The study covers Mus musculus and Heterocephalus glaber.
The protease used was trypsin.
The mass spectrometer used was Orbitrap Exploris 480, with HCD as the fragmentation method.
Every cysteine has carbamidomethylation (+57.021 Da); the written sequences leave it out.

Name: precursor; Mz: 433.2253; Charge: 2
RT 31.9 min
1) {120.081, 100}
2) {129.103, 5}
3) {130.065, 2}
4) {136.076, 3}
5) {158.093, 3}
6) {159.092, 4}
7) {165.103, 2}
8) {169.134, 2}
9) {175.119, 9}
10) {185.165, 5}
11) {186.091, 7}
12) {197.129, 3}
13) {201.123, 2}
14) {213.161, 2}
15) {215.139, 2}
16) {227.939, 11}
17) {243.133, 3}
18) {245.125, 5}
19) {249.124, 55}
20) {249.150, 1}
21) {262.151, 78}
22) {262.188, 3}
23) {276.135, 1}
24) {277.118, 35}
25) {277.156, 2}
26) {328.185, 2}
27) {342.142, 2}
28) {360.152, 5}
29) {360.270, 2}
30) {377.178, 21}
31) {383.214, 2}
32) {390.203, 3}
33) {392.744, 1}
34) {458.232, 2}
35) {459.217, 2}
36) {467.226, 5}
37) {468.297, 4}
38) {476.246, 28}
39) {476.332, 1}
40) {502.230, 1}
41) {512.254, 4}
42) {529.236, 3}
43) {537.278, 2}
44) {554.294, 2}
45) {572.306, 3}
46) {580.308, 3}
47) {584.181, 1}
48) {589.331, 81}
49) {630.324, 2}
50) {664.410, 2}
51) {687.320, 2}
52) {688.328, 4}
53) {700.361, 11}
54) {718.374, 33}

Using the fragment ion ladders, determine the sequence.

In neutral form, the 2+ precursor at m/z 433.2253 has a mass of 864.436 Da.

y series (read from the C-terminus; start 19.018, water plus a proton):
y1 175.119: +156.101 = R
y2 262.151: +87.032 = S
y3 377.178: +115.027 = D
y4 476.246: +99.068 = V
y5 589.331: +113.085 = L/I
y6 718.374: +129.043 = a gap consistent with E
Beyond the last y ion, up to the whole peptide (MH+): 147.07 = F

Series: b; read from: N-terminus; start: a proton (1.007):
b2 277.118: +276.111 = a gap that fits E + F (order open)
b3 390.203: +113.085 = L/I

So far the sequence reads F{129.043}LVDSR, with masses in place of the unread parts. Any L could be I.

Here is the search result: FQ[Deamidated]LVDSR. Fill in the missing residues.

- Q[Deamidated]: calculated 129.043, observed 129.043
The peptide's calculated mass is 864.434 Da.

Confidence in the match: 0.99
Annotation:
imm. F: 120.081
y1-NH3+: 158.093
y1+: 175.119
int(LV-CO): 185.165
int(LV): 213.161
int(Q[Deamidated]L-CO): 215.139
int(Q[Deamidated]L): 243.133
y2-NH3+: 245.125
a2+: 249.124
y2+: 262.151
b2+: 277.118
int(LVD): 328.185
y3-NH3+: 360.152
y3+: 377.178
b3+: 390.203
y4-H2O+: 458.232
y4-NH3+: 459.217
y4+: 476.246
y5-NH3+: 572.306
y5+: 589.331
y6-H2O+: 700.361
y6+: 718.374